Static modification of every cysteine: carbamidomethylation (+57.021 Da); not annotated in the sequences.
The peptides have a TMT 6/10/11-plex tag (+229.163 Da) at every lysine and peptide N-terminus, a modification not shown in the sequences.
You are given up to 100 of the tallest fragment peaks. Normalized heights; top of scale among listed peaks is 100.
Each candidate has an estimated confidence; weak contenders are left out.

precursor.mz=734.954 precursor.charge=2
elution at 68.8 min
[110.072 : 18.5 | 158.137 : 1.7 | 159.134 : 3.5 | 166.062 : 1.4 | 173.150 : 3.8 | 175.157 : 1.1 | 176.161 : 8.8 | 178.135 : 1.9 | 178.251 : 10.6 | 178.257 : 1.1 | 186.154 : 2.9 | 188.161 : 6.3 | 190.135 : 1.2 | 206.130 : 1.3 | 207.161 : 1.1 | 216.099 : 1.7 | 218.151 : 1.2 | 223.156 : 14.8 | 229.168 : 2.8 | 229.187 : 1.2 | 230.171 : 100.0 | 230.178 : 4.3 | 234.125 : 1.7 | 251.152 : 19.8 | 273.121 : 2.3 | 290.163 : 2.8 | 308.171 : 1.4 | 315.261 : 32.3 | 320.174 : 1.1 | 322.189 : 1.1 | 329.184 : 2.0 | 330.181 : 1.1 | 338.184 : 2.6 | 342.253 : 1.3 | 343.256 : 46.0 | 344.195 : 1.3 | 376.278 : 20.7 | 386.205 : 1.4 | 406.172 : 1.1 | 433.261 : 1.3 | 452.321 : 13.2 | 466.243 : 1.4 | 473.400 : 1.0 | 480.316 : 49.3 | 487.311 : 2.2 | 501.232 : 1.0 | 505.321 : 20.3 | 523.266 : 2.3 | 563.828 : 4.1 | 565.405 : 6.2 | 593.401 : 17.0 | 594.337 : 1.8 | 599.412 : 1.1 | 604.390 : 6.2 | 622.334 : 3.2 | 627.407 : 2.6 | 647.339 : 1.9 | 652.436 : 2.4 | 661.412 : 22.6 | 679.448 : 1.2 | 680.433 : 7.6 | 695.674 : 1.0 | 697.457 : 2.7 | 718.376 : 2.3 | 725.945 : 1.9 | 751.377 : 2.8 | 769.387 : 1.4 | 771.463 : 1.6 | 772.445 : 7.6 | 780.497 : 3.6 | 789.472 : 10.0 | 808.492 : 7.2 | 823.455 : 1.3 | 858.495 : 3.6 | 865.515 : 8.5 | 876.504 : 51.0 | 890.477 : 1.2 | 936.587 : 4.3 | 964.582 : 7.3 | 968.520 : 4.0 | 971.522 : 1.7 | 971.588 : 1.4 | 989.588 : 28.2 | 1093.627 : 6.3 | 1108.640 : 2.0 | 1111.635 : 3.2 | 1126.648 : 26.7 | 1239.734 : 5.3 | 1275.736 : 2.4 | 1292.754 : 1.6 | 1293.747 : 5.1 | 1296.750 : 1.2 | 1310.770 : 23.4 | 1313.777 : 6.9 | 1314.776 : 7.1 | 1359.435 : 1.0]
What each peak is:
- 376.28: y1 +K
- 505.32: y2 +E
- 604.39: y3 +V
- 661.41: y4 +G
- 789.47: y5 +Q
- 876.50: y6 +S
- 989.59: y7 +L
- 1126.65: y8 +H
- 563.83: y8++
- 343.26: b1 +I
- 480.32: b2 +H
- 593.40: b3 +L
- 680.43: b4 +S
- 808.49: b5 +Q
- 865.52: b6 +G
- 433.26: b6++
- 964.58: b7 +V
- 1093.63: b8 +E
- 487.31: y2-H2O
- 771.46: y5-H2O
- 772.45: y5-NH3
- 858.50: y6-H2O
- 1108.64: y8-H2O
- 315.26: a1
- 452.32: a2
- 565.41: a3
- 652.44: a4
- 780.50: a5
- 936.59: a7
- 725.95: prec-H2O++
- 216.10: internal SQ
- 223.16: internal HL-CO
- 251.15: internal HL
- 273.12: internal SQG
- 320.17: internal HLS-H2O
- 329.18: internal LSQ
- 338.18: internal HLS
- 386.21: internal LSQG
- 466.24: internal HLSQ
- 110.07: Imm-H
- 230.17: cleaved tag
Matches:
  IHLSQGVEK [99%]
PTMs: only the fixed ones
Formula: C60[13C]8H115N15[15N]2O18
Explained intensity: 78%
Bond coverage: 8 of 8
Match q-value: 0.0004
Measured neutral mass: 1467.893 Da
Stretches of unproven order: none

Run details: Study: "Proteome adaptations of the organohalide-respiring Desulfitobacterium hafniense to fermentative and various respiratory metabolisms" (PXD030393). Sampled organism(s): Desulfitobacterium hafniense DCB-2. Recorded for this sample: strain: DCB-2; material: cells; extract: OFF-Gel peptide fraction; fraction: 09. enzyme=trypsin. Spectra were recorded on Orbitrap Fusion Lumos using HCD fragmentation.